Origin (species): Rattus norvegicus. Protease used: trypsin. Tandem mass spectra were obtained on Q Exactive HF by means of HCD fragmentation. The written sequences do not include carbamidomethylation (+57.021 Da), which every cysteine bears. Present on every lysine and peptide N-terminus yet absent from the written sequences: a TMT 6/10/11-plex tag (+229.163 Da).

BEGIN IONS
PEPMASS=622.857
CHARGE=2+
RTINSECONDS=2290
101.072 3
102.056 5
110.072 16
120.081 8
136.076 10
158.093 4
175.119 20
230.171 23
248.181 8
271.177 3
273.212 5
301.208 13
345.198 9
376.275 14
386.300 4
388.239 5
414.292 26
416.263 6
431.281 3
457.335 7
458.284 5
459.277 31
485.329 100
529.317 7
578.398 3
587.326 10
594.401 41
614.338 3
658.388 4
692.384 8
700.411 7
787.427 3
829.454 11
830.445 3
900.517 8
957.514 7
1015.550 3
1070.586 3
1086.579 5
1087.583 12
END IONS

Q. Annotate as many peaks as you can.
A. y1 (175.119) | y3 (416.263) | y5 (658.388) | y6 (787.427) | y7 (900.517) | b1 (345.198) | b2 (458.284) | b3 (587.326) | b4 (700.411) | b5 (829.454) | b6 (957.514) | b7 (1070.586) | y1-17 (158.093) | y2-17 (271.177) | p-17^2 (614.338) | Imm-Q (101.072) | Imm-E (102.056) | tag ion (230.171)

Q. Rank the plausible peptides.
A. DLELEQLR
Chance of being right: 0.99

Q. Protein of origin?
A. GRIP and coiled-coil domain-containing protein 1 (Gcc1, A6IEA5), residues 600 to 607.